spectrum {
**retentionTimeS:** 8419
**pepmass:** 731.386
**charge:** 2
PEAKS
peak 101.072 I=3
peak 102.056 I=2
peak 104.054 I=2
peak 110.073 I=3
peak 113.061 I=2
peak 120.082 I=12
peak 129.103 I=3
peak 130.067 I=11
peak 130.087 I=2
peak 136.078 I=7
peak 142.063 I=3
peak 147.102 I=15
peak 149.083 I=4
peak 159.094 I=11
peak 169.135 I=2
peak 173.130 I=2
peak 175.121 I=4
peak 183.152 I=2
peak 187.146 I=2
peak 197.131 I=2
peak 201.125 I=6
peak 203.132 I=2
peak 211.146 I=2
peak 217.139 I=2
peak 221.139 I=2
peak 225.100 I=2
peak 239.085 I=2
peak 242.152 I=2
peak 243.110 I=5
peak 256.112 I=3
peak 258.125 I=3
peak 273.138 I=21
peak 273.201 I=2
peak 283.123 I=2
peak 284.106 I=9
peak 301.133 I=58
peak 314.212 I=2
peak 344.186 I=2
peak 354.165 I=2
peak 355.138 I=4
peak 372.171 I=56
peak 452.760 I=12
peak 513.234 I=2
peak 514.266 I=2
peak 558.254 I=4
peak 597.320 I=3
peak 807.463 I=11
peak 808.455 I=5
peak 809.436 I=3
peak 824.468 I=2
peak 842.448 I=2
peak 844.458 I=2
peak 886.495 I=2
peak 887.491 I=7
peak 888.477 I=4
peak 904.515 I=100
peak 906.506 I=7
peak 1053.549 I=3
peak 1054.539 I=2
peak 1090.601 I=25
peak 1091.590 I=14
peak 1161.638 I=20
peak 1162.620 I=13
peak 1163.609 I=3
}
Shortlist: {"NWAWPPIFFGAR": 0.99}
Molecular formula: C74H96N18O14; Monoisotopic mass: 1460.7353 Da; Explained intensity: 70%; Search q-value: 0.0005; Species: Homo sapiens; Residues whose order the peaks leave open: N1-W2, P6-I7, F8-A11
Peak annotations: 904.515 is y8, 301.133 is b2, 372.171 is b3, 1090.601 is y9, 273.138 is a2, 1161.638 is y10, 452.760 is y8 2+, 120.082 is Imm-F, 159.094 is Imm-W, 807.463 is y7, 284.106 is b2-NH3, 887.491 is y8-NH3, 558.254 is b4, 175.121 is y1, 258.125 is WA internal, 597.320 is y5, 283.123 is b2-H2O, 183.152 is PI-CO internal, 354.165 is b3-H2O, 211.146 is PI internal

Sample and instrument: Species: Homo sapiens. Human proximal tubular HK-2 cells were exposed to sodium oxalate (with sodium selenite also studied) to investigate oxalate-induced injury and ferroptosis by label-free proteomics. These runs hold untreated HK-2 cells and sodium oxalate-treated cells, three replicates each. The sample: strain: HK-2; material: cells. Proteolysis: trypsin. The instrument was Q Exactive, and the fragmentation method was HCD.